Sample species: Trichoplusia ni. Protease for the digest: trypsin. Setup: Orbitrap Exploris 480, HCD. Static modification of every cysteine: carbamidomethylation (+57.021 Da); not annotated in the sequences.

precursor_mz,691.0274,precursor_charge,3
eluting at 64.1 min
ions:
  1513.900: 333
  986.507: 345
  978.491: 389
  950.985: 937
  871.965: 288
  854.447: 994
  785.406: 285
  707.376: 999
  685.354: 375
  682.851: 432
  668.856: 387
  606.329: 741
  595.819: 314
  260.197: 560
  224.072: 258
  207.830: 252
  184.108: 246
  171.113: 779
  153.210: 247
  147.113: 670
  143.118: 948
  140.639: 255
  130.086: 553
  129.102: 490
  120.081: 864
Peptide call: VAVERKGESNFFTSQMIK
Confidence: very likely
Other candidates: none
Modified residues: none
Precursor mass error: +1.7 ppm
Intensity explained: 75%
Backbone bonds with an ion: 7 of 17
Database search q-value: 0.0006
Source protein: Integrator complex subunit 11 (LOC113503714, A0A7E5WN83)
Species: Trichoplusia ni
Ion assignments:
ion	m/z
y6	707.376
y7	854.447
a2	143.118
y16++	950.985
Imm-F	120.081
b2	171.113
y5	606.329
y1	147.113
y2	260.197
y1-NH3	130.086
y1-H2O	129.102
b12++	682.851
precursor-NH3+++	685.354
y17++	986.507